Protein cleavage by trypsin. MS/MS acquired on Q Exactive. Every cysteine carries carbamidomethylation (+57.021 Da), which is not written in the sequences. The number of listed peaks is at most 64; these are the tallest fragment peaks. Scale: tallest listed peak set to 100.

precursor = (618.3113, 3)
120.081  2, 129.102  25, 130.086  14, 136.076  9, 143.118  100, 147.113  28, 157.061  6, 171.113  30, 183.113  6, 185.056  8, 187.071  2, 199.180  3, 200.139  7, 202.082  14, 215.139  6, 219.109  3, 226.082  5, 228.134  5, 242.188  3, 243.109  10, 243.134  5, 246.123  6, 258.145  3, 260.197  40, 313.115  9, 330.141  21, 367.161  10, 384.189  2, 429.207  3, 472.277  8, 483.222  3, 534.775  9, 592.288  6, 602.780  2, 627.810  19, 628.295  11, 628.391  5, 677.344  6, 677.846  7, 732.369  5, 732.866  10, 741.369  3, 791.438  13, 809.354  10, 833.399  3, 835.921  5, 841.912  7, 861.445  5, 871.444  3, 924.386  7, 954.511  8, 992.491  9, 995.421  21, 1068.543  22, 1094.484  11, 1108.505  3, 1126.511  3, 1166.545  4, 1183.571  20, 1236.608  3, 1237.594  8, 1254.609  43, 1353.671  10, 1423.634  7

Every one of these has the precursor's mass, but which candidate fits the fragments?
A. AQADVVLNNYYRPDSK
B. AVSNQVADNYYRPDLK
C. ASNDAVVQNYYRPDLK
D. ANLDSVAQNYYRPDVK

Choice B (AVSNQVADNYYRPDLK).

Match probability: 99%
Explained peaks:
129.102	y1-H2O
130.086	y1-NH3
136.076	Imm-Y
143.118	a2
147.113	y1
171.113	b2
187.071	internal AD
200.139	internal QV-CO
202.082	internal SN
228.134	internal QV
242.188	y2-H2O
243.109	internal NQ
258.145	b3
260.197	y2
330.141	internal SNQ
429.207	internal VSNQ
472.277	y4
483.222	b5-NH3
534.775	y8++
592.288	y9++
627.810	y10++
677.344	y11++
677.846	y11++ isotope
732.369	y12-H2O++
732.866	y12-NH3++
741.369	y12++
791.438	y6
833.399	y14-NH3++
841.912	y14++
954.511	y7
1068.543	y8
1166.545	y9-NH3
1183.571	y9
1236.608	y10-H2O
1237.594	y10-NH3
1254.609	y10
1353.671	y11